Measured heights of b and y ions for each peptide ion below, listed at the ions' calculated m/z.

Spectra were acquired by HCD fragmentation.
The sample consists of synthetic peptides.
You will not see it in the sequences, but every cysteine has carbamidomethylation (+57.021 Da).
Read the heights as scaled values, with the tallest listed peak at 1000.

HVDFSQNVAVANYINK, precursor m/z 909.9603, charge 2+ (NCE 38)
<pre>
  147.113:530 (y1)
  237.135:980 (b2)
  261.156:1000 (y2)
  352.162:510 (b3)
  374.240:250 (y3)
  464.220:780 (b8^2)
  499.230:360 (b4)
  499.738:350 (b9^2)
  537.303:280 (y4)
  586.262:150 (b5)
  651.346:180 (y5)
  714.321:210 (b6)
  722.383:350 (y6)
  828.363:800 (b7)
  927.432:560 (b8)
  998.469:920 (b9)
  1097.537:350 (b10)
  1168.575:220 (b11)
</pre>

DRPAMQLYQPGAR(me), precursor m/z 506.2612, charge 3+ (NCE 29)
<pre>
  189.135:90 (y1)
  207.627:90 (y4^2)
  272.135:70 (b2)
  286.136:30 (b5^2)
  317.193:40 (y3)
  350.166:220 (b6^2)
  406.708:100 (b7^2)
  414.246:1000 (y4)
  440.225:120 (b4)
  488.239:100 (b8^2)
  542.305:330 (y5)
  552.269:20 (b9^2)
  571.266:210 (b5)
  699.324:570 (b6)
  705.368:290 (y6)
  812.408:550 (b7)
  818.452:90 (y7)
  975.472:140 (b8)
  1103.530:60 (b9)
</pre>

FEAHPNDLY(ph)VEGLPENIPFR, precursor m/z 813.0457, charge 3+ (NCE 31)
<pre>
  175.119:40 (y1)
  419.240:210 (y3)
  436.735:300 (y7^2)
  485.214:30 (b4)
  493.277:20 (y8^2)
  532.324:30 (y4)
  584.229:200 (b9^2)
  646.367:140 (y5)
  696.310:20 (b6)
  698.284:20 (b11^2)
  775.410:80 (y6)
  811.337:40 (b7)
  872.462:1000 (y7)
  924.421:130 (b8)
  985.547:30 (y8)
  1042.568:160 (y9)
  1167.451:200 (b9)
  1171.611:60 (y10)
  1266.519:70 (b10)
  1270.679:20 (y11)
  1395.562:30 (b11)
  1452.583:120 (b12)
  1565.667:60 (b13)
</pre>

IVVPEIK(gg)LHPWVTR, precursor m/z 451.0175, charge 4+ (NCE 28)
<pre>
  175.119:20 (y1)
  213.160:240 (b2)
  276.167:20 (y2)
  312.228:50 (b3)
  329.687:260 (y5^2)
  375.235:40 (y3)
  384.221:10 (y8^3)
  398.217:30 (y6^2)
  409.281:10 (b4)
  421.916:30 (y9^3)
  454.759:30 (y7^2)
  497.281:1000 (y11^3)
  530.303:150 (y12^3)
  538.324:20 (b5)
  561.314:60 (y4)
  575.828:150 (y8^2)
  632.370:150 (y9^2)
  658.367:210 (y5)
  696.891:90 (y10^2)
  745.417:370 (y11^2)
  795.426:40 (y6)
  908.510:30 (y7)
</pre>